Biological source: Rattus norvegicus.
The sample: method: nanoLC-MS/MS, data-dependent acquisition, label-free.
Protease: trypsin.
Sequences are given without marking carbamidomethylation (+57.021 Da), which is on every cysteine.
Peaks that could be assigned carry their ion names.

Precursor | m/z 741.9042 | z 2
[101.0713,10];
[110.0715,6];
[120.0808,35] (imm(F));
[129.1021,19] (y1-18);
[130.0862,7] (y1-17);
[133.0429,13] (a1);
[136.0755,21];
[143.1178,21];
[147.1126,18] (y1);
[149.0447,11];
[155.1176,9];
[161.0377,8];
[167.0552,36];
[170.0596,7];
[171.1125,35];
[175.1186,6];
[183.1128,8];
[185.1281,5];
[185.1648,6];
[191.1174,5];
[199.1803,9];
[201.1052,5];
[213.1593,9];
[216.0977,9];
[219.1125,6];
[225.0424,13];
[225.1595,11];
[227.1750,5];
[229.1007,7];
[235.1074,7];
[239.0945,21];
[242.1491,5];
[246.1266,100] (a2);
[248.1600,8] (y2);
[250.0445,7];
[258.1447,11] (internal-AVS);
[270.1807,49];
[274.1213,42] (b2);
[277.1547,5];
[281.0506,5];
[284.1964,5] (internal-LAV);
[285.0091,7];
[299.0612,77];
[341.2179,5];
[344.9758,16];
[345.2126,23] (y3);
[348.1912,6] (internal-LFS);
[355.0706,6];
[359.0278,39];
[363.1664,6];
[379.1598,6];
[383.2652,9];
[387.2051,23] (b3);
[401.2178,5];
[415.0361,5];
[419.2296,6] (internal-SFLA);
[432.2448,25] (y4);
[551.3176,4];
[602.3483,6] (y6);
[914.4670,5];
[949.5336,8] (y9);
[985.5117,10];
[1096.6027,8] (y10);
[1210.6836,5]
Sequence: CLLFSFLAVSPTK
Posterior probability: 99%
Could also be: -
Formula: C70H111N15O18S
Calculated mass: 1481.7952 Da
Bonds covered: 8 of 12
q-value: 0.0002
Protein match: Plasma kallikrein (Klkb1, P14272)
Stretches of unproven order: C1-L2, S5-L7, A8-V9